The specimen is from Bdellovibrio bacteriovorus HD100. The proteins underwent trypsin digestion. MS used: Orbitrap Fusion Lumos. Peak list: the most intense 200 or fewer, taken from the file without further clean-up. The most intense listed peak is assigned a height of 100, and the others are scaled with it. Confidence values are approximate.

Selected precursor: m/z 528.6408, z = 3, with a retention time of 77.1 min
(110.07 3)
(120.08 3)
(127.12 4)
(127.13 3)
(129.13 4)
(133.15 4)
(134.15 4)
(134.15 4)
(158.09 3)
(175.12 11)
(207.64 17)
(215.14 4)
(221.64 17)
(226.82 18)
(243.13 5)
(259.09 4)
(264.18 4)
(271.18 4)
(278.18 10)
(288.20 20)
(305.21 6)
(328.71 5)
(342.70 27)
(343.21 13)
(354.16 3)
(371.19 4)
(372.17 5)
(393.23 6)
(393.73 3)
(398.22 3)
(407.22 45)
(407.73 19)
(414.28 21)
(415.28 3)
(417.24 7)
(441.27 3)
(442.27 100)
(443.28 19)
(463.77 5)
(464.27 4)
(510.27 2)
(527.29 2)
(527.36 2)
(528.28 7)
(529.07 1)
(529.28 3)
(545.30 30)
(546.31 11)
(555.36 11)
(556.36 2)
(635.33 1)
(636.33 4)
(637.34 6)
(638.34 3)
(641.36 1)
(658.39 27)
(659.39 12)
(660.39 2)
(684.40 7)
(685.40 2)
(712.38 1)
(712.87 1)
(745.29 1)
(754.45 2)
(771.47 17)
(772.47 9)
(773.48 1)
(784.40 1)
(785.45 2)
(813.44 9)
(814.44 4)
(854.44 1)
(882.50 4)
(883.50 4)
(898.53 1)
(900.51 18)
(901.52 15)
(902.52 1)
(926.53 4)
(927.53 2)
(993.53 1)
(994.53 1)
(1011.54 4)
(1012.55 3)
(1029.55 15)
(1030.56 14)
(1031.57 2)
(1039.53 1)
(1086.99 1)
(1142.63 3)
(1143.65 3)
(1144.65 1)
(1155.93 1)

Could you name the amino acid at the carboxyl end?
R = arginine.

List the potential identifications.
[TMTpro]-HIEELIQELR
Estimated confidence: 99%

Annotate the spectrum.
imm. H: 110.07
tag reporter: 127.12
tag reporter: 127.13
tag reporter: 129.13
tag reporter: 133.15
tag reporter: 134.15
tag reporter: 134.15
y_1-NH3+: 158.09
y_1+: 175.12
int(IE-CO): 215.14
b_1++: 221.64
int(IE): 243.13
int(EE): 259.09
y_2-NH3+: 271.18
b_2++: 278.18
y_2+: 288.20
whole tag: 305.21
b_3++: 342.70
b_3++ 13C: 343.21
int(IEE-H2O): 354.16
int(IQE): 371.19
int(IEE): 372.17
b_4-H2O++: 398.22
b_4++: 407.22
b_4++ 13C: 407.73
a_1+: 414.28
a_1+ 13C: 415.28
y_3+: 417.24
b_1+: 442.27
b_1+ 13C: 443.28
b_5++: 463.77
b_5++ 13C: 464.27
y_4-H2O+: 527.29
y_4+: 545.30
y_4+ 13C: 546.31
b_2+: 555.36
b_2+ 13C: 556.36
y_5-NH3+: 641.36
y_5+: 658.39
y_5+ 13C: 659.39
y_5+ 13C2: 660.39
b_3+: 684.40
b_3+ 13C: 685.40
y_6-NH3+: 754.45
y_6+: 771.47
y_6+ 13C: 772.47
y_6+ 13C2: 773.48
a_4+: 785.45
b_4+: 813.44
b_4+ 13C: 814.44
y_7-H2O+: 882.50
y_7-H2O+ 13C: 883.50
a_5+: 898.53
y_7+: 900.51
y_7+ 13C: 901.52
y_7+ 13C2: 902.52
b_5+: 926.53
b_5+ 13C: 927.53
y_8-H2O+: 1011.54
y_8-H2O+ 13C: 1012.55
y_8+: 1029.55
y_8+ 13C: 1030.56
y_8+ 13C2: 1031.57
y_9+: 1142.63
y_9+ 13C: 1143.65
y_9+ 13C2: 1144.65

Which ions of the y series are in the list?
y1, y2, y3, y4, y5, y6, y7, y8 and y9.

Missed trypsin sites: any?
Missed cleavages: none.

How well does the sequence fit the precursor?
The error is +0.1 ppm, given a calculated m/z of 528.6407.

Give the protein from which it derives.
Phosphate import ATP-binding protein PstB (pstB, Q6MMH0), residues 189 to 198.